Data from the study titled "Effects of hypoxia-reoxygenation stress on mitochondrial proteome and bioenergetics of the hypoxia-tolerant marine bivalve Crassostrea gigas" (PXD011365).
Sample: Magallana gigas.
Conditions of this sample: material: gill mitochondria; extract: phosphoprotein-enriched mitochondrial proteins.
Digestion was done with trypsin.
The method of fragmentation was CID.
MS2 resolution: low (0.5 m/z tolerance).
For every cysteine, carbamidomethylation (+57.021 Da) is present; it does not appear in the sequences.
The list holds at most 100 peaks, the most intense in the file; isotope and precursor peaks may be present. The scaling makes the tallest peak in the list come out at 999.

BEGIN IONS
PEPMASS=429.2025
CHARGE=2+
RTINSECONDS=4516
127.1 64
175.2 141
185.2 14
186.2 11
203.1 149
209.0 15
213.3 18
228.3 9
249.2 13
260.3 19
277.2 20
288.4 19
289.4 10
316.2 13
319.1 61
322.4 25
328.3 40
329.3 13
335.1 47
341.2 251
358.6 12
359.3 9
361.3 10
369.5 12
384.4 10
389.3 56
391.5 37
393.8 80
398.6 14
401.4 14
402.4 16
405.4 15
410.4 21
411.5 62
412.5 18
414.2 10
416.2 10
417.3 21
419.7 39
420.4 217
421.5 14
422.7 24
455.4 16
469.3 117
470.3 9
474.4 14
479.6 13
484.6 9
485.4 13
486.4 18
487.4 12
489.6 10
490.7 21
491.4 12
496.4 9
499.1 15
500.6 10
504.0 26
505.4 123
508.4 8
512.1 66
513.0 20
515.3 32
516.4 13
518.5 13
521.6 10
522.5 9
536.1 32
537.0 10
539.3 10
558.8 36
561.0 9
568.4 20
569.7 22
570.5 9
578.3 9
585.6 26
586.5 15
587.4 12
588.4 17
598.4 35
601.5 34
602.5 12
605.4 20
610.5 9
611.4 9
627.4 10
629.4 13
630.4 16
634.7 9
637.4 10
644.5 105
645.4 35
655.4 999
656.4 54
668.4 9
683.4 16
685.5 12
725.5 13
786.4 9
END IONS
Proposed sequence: AMGEFFR (0.99)
Modified residues: none
Elemental formula: C39H56N10O10S
Calculated monoisotopic mass: 856.3902 Da
Error: +0.3 ppm
Explained intensity: 49%
Bond coverage: 5 of 6
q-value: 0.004
Specificity: one end was not made by the enzyme
Explained peaks: 175.2 y1 or a2, 203.1 b2, 322.4 y2, 328.3 y5 2+, 389.3 b4, 393.8 y6 2+, 420.4 p-H2O 2+, 469.3 y3, 470.3 y3 13C, 598.4 y4, 655.4 y5, 656.4 y5 13C